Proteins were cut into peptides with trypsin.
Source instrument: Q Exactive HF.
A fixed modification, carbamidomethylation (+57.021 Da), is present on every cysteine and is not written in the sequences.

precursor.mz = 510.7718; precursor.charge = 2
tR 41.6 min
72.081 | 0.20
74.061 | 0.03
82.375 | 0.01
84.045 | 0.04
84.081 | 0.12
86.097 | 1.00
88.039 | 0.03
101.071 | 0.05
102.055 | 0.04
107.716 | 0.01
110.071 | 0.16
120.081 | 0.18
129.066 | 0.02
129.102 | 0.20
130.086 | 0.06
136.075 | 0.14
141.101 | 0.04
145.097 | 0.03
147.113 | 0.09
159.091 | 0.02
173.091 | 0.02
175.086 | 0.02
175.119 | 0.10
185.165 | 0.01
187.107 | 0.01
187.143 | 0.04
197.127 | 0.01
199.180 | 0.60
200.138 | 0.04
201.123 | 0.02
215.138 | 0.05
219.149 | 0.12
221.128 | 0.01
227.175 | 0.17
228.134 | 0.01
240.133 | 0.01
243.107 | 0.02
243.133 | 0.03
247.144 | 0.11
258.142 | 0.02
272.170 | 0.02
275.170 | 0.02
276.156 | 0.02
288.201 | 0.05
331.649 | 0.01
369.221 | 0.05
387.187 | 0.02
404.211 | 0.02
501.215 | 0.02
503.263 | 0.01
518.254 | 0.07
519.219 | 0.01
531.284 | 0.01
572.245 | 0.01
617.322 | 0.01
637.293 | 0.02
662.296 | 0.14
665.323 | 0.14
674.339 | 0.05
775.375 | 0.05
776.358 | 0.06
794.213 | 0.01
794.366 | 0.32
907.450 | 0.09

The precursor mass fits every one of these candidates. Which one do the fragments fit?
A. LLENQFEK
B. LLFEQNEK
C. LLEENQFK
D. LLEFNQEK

(D)

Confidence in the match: 99%
What each peak is:
imm. E-18 84.045
imm. K-17 84.081
imm. L/I 86.097
imm. Q 101.071
imm. E 102.055
imm. F 120.081
y1-18 129.102
y1-17 130.086
y1 147.113
a2 199.180
internal LE-28 215.138
b2 227.175
internal NQ 243.107
internal LE 243.133
y2-18 258.142
y2 276.156
y3-17 387.187
y3 404.211
y4 518.254
internal EFNQ 519.219
b5 617.322
y5 665.323
y6-18 776.358
y6 794.366
y7 907.450